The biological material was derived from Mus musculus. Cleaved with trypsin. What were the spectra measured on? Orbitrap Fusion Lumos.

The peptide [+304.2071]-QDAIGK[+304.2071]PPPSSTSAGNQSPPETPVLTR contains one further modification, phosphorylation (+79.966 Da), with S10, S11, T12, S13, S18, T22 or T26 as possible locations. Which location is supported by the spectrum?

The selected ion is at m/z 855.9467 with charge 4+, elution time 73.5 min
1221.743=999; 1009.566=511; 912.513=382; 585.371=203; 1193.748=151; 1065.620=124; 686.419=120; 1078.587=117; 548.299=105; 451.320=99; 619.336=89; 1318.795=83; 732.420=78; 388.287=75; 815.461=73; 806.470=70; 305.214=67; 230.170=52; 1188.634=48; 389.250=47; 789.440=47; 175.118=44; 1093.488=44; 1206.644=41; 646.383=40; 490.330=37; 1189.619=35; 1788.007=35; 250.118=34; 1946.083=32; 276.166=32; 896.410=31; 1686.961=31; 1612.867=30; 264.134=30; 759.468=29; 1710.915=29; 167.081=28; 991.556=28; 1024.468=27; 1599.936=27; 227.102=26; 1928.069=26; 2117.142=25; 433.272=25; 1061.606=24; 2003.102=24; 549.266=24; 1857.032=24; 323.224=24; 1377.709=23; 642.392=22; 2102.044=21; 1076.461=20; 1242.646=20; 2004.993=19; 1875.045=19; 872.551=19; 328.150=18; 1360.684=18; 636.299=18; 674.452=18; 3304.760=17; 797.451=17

The site is S18, that is, [+304.2071]-QDAIGK[+304.2071]PPPSSTSAGNQS[+79.9663]PPETPVLTR. S18, not T22, is consistent with y(6) at 686.419, y(8) at 912.513 and y(9) at 1009.566. S18 fits b(14) at 1946.083, b(15) at 2003.102 and b(16) at 2117.142; the alternative, S13, fails to. b(12) at 1788.007, b(14) at 1946.083 and b(16) at 2117.142 can be matched with the modification on S18, but not with it on T12.

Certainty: high
Fragment assignments: y(1) (175.118); y(2) (276.166); y(3) (389.250); y(5) (585.371); y(6) (686.419); y(7) (815.461); y(8) (912.513); y(9) (1009.566); b(1) (433.272); b(2) (548.299); b(3) (619.336); b(4) (732.420); b(5) (789.440); b(6) (1221.743); b(7) (1318.795); b(10) (1599.936); b(11) (1686.961); b(12) (1788.007); b(13) (1875.045); b(14) (1946.083); b(15) (2003.102); b(16) (2117.142); y(7)-H2O (797.451); y(9)-H2O (991.556); y(10)-H3PO4 (1078.587); y(11)-H3PO4 (1206.644); y(13)-H3PO4 (1377.709); y(20)-H3PO4 (2004.993); y(21)-H3PO4 (2102.044); b(13)-H2O (1857.032); b(14)-H2O (1928.069); a(6) (1193.748); internal PE (227.102); internal PET (328.150); internal GK[+304.2071] (490.330); internal AIGK[+304.2071] (674.452); tag ion (305.214)